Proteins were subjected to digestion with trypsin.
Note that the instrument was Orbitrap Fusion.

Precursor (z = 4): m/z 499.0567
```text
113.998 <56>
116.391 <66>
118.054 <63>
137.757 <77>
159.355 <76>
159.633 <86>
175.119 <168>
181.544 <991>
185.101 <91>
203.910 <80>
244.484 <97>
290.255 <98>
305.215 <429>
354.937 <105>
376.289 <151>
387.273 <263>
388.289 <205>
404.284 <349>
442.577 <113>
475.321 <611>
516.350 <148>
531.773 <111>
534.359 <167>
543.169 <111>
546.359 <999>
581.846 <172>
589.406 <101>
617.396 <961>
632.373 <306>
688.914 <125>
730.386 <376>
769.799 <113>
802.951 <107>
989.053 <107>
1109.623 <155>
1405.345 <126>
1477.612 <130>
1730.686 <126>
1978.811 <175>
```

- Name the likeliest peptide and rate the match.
  * (+304.21)-VAAAITK(+304.21)NNDLVR, confident

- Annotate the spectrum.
  175.12: y1; 305.22: whole tag; 376.29: a1; 387.27: y3; 404.28: b1; 475.32: b2; 516.35: int TK(+304.21)-H2O; 534.36: int TK(+304.21); 546.36: b3; 581.85: y7++; 617.40: b4; 632.37: y8++; 688.91: y9++; 730.39: y6

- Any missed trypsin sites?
  1 in total, after K7.

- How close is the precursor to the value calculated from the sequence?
  Compared with the calculated m/z (499.0567), the error amounts to 0.0 ppm.

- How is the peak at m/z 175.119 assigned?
  m/z 175.119 corresponds to y1, i.e. the last residue (R), charge 1+.